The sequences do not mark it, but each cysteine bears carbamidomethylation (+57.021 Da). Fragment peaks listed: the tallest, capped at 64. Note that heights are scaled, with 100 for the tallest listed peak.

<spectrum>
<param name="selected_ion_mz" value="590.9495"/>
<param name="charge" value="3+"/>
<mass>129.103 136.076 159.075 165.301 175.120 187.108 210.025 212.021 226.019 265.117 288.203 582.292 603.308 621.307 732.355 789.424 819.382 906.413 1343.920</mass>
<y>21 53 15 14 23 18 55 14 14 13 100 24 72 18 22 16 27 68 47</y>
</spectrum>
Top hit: EKEYTTLSSEAEDLR
Confidence: 90%
Modified residues: none; Chemical formula: C74H119N19O31; Matched intensity: 60%; Neutral mass: 1769.827 Da
Marked peaks:
- y2, 288.203
- y5, 603.308
- y8, 906.413
- imm Y, 136.076
- y7, 819.382
- y1, 175.120
- y6, 732.355
- int. YT, 265.117

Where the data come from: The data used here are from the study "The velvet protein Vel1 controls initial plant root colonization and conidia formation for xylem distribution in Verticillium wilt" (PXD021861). The sample was sourced from Verticillium dahliae JR2. Sample details: strain: JR2; material: mycelium; medium: potato dextrose medium; time: 72 h growth; extract: GFP-Trap affinity pull-down. Digestion of the proteins employed trypsin. For these measurements the instrument was Q Exactive HF. Peaks come from MaxQuant's processed lists, in which most multiply charged fragments are given as 1+.